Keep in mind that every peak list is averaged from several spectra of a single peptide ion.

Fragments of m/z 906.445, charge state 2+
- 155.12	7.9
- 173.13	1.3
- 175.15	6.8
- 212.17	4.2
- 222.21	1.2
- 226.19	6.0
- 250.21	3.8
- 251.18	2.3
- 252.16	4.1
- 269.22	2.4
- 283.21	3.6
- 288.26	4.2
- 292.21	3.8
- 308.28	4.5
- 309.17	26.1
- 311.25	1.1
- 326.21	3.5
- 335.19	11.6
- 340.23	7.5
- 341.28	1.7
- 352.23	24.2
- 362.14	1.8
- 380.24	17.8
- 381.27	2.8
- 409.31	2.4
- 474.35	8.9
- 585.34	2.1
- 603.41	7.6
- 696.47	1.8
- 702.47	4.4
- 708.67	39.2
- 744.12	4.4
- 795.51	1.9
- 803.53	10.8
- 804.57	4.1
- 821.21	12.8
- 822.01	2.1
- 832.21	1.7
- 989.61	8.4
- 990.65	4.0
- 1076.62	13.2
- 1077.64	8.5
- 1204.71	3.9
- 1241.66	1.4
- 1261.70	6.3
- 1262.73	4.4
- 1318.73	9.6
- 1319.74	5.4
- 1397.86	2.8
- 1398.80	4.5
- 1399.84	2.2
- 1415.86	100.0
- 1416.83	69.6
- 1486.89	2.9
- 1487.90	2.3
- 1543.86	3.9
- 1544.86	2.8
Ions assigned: 155.12 [b2-NH3], 175.15 [y1], 252.16 [b3-NH3], 269.22 [b3], 288.26 [y2], 308.28 [b4-H2O], 309.17 [b4-NH3], 326.21 [b4], 380.24 [b5-NH3], 381.27 [b5-NH3 13C], 474.35 [y3], 585.34 [y4-H2O], 603.41 [y4], 702.47 [y5], 708.67 [y12++], 744.12 [y13++], 803.53 [y6], 804.57 [y6 13C], 821.21 [y15++], 989.61 [y7], 990.65 [y7 13C], 1076.62 [y8], 1077.64 [y8 13C], 1204.71 [y9], 1261.70 [y10], 1262.73 [y10 13C], 1318.73 [y11], 1319.74 [y11 13C], 1397.86 [y12-H2O], 1398.80 [y12-NH3], 1399.84 [y12-NH3 13C], 1415.86 [y12], 1416.83 [y12 13C], 1486.89 [y13], 1487.90 [y13 13C], 1543.86 [y14], 1544.86 [y14 13C]
Match: NGPGAPGGQSWTVEWLR
ID confidence: very high
Modified residues: none | Formula: C81H118N24O24 | Bonds covered: 15 of 16

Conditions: Origin (species): Zea mays. The spectra were recorded with HCD fragmentation. Fragment tolerance: 0.5 m/z.